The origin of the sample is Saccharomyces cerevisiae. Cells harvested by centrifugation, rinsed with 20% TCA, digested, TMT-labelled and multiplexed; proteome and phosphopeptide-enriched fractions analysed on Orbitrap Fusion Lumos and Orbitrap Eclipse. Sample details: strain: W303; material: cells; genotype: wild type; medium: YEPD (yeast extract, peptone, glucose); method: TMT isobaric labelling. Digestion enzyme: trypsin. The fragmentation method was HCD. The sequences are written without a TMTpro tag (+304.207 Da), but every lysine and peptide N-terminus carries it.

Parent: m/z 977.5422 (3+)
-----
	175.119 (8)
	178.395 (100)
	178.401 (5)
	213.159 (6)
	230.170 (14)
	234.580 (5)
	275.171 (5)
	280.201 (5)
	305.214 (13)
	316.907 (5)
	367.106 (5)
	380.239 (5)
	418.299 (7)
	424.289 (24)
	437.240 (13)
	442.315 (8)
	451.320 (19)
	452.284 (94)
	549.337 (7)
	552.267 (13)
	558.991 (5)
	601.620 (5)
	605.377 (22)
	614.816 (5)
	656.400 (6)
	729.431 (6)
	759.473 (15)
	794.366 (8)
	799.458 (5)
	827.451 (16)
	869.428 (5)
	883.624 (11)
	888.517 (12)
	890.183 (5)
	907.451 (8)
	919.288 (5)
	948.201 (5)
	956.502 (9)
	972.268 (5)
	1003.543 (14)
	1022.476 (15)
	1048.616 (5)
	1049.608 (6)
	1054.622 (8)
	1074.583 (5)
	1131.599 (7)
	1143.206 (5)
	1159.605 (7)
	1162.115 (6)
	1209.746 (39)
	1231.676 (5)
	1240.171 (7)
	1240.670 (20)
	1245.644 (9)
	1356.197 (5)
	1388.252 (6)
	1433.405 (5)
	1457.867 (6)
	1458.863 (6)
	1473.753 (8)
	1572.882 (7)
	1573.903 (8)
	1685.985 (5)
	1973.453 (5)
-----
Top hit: FPPLEDQNIDFTPNDKK
How sure: 0.99
PTMs: only the fixed ones; Mass error: +1.4 ppm; Matched intensity: 50%; Protein: Clathrin light chain (CLC1, P17891); Location: 5-21; Organism: Saccharomyces cerevisiae; Order not shown by the fragments: P3-L4, F11-T12, P13-D15
What each peak is: cleaved tag = 305.214; a1 = 424.289; int(PPLE) = 437.240; y2 2+ = 442.315; y1 = 451.320; b1 = 452.284; b2 = 549.337; int(PPLED) = 552.267; y5 2+ = 605.377; y7 2+ = 729.431; b4 = 759.473; y2 = 883.624; b5 = 888.517; b6 = 1003.543; b7 = 1131.599; y5 = 1209.746; y16 2+ = 1240.171; b8 = 1245.644; y7 = 1457.867; y7 iso1 = 1458.863; b10 = 1473.753; y8 = 1572.882; y9 = 1685.985